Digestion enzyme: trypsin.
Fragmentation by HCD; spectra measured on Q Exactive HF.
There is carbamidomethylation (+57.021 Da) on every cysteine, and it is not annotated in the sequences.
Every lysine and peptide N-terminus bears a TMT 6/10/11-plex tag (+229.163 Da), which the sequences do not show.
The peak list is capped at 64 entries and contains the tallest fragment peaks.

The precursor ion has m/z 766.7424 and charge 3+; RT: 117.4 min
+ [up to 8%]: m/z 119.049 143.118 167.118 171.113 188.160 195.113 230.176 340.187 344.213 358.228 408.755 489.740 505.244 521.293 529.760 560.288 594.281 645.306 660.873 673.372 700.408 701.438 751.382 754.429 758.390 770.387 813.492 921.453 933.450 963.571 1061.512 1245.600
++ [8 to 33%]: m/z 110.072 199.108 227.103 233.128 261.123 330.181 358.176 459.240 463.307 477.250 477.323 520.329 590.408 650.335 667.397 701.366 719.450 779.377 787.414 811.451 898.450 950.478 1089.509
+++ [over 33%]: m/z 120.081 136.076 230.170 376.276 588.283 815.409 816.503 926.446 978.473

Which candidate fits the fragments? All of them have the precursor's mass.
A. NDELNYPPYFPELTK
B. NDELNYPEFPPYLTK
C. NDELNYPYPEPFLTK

The answer is A, NDELNYPPYFPELTK. For the b and y ions, the match counts are 14 for A, 10 for B and 11 for C.

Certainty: secure, 99%
Interpreted peaks:
- 120.081: F immonium
- 136.076: Y immonium
- 167.118: int(PP-CO)
- 195.113: int(PP)
- 199.108: int(PE-CO)
- 227.103: int(PE)
- 230.170: cleaved tag
- 233.128: int(YP-CO)
- 261.123: int(YP)
- 340.187: int(PEL)
- 344.213: b1
- 358.176: int(YPP)
- 376.276: y1
- 408.755: y5²⁺
- 459.240: b2
- 477.323: y2
- 505.244: int(PPYF)
- 560.288: a3
- 588.283: b3
- 590.408: y3
- 660.873: y9²⁺
- 673.372: a4
- 701.366: b4
- 701.438: y4-H2O
- 719.450: y4
- 787.414: a5
- 815.409: b5
- 816.503: y5
- 950.478: a6
- 963.571: y6
- 978.473: b6